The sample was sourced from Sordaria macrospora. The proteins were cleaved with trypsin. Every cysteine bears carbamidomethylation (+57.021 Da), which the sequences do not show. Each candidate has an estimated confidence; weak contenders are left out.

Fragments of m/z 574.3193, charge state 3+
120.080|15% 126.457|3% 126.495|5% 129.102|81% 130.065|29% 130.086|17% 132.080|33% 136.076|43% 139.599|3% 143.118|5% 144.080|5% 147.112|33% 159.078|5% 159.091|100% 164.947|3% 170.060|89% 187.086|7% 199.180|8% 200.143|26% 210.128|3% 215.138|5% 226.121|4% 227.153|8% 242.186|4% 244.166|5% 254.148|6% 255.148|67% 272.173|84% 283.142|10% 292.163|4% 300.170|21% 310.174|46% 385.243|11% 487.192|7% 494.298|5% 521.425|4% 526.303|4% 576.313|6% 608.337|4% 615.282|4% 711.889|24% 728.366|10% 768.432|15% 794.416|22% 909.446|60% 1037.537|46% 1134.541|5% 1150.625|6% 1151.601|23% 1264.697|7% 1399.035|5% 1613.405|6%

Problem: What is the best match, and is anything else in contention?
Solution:
  WLTGIIKDWNALYK: firm, 99%

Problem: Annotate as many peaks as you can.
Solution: 129.102 [y(1)-H2O] | 130.086 [y(1)-NH3] | 136.076 [immonium Y] | 147.112 [y(1)] | 159.078 [int(TG)] | 159.091 [immonium W] | 215.138 [int(LT)] | 242.186 [int(IK)] | 272.173 [a(2)] | 292.163 [y(2)-H2O] | 300.170 [b(2)] | 310.174 [y(2)] | 385.243 [int(LTGI)] | 487.192 [int(DWNA)] | 494.298 [y(4)] | 608.337 [y(5)] | 794.416 [y(6)] | 909.446 [y(7)] | 1037.537 [y(8)] | 1150.625 [y(9)]

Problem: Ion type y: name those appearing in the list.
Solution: y1, y2, y4, y5, y6, y7, y8 and y9.